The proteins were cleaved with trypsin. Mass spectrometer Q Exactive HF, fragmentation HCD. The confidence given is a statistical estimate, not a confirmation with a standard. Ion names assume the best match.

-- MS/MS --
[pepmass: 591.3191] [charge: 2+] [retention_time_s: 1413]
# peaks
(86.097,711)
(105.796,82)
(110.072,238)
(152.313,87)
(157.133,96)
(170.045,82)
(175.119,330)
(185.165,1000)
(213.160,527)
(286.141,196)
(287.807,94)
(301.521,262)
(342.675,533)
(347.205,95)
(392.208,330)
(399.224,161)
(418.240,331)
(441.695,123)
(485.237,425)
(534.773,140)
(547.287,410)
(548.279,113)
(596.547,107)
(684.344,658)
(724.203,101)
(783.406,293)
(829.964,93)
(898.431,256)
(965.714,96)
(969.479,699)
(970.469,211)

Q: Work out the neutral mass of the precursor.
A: 1180.624 Da, which is the difference m/z − 1.00728 multiplied by 2.

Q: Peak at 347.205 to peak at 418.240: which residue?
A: The separation is 71.035, consistent with alanine (A) at residue mass 71.037.

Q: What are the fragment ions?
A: 86.097 [imm. L/I], 110.072 [imm. H], 175.119 [y1], 185.165 [a2], 213.160 [b2], 286.141 [int VAD], 342.675 [y6²⁺], 347.205 [y3], 392.208 [y7²⁺], 399.224 [b4], 418.240 [y4], 485.237 [y9²⁺], 534.773 [y10²⁺], 547.287 [y5], 684.344 [y6], 783.406 [y7], 898.431 [y8], 969.479 [y9]

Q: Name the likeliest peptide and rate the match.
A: LVADVHEATAR (prob. 0.99)